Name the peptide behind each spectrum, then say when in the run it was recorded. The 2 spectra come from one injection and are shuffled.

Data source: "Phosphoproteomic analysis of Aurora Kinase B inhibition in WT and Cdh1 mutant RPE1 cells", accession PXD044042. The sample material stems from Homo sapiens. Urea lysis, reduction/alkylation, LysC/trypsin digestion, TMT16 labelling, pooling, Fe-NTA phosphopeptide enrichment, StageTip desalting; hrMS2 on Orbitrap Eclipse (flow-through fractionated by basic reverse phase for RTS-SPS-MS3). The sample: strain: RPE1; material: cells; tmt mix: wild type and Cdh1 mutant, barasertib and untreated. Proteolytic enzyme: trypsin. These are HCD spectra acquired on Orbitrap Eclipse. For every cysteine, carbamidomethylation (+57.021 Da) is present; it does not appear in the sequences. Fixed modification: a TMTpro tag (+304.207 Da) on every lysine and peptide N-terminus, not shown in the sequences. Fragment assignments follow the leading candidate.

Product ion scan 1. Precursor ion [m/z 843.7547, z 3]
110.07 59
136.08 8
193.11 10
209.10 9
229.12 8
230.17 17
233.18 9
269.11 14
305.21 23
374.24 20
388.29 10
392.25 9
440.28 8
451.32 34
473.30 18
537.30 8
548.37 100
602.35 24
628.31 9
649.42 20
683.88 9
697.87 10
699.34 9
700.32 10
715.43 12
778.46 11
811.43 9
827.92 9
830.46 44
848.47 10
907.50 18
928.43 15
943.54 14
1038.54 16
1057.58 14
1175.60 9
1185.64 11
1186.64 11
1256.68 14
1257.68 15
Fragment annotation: 451.32 = y1 +K, 548.37 = y2 +P, 649.42 = y3 +T, 778.46 = y4 +E, 907.50 = y5 +E, 1038.54 = y6 +M, 1175.60 = y7 +H, 700.32 = b3 +S[+79.9663]VE, 928.43 = b5 +LD, 473.30 = b2-H3PO4, 602.35 = b3-H3PO4, 715.43 = b4-H3PO4, 830.46 = b5-H3PO4, 943.54 = b6-H3PO4, 1057.58 = b7-H3PO4, 1185.64 = b8-H3PO4, 1256.68 = b9-H3PO4, 209.10 = AH internal, 229.12 = VE internal, 269.11 = HM internal, 110.07 = immonium H, 305.21 = cleaved tag, 1186.64 = b8-H3PO4 M+1, 1257.68 = b9-H3PO4 M+1
Proposed sequence: S[+79.9663]VELDLNQAHMEETPK (0.99)
RT (min): 57.8

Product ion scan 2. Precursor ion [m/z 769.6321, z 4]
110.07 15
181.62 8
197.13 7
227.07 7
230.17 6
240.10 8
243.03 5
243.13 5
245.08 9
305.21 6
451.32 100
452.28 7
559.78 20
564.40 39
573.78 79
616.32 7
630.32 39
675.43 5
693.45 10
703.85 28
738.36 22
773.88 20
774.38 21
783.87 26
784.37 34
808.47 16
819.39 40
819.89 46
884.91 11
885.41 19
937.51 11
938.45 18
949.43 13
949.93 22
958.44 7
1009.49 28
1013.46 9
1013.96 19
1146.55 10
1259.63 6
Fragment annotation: 451.32 = y1 +K, 564.40 = y2 +I, 693.45 = y3 +E, 808.47 = y4 +D, 937.51 = y5 +E, 452.28 = b1 +F, 938.45 = b5, 1009.49 = b6 +A, 1146.55 = b7 +H, 573.78 = b7(2+), 1259.63 = b8 +I, 630.32 = b8(2+), 703.85 = b9(2+) +F, 783.87 = b10(2+) +C, 819.39 = b11(2+) +A, 884.91 = b12(2+) +M, 949.43 = b13(2+) +E, 1013.46 = b14(2+) +Q, 675.43 = y3-H2O, 227.07 = ED-H2O internal, 243.13 = IE internal, 245.08 = ED internal, 110.07 = immonium H, 305.21 = cleaved tag, 784.37 = b10(2+) M+1, 819.89 = b11(2+) M+1, 885.41 = b12(2+) M+1, 949.93 = b13(2+) M+1, 1013.96 = b14(2+) M+1
Proposed sequence: FQQDDAHIFCAMEQIEDEIK (0.99)
RT (min): 119.0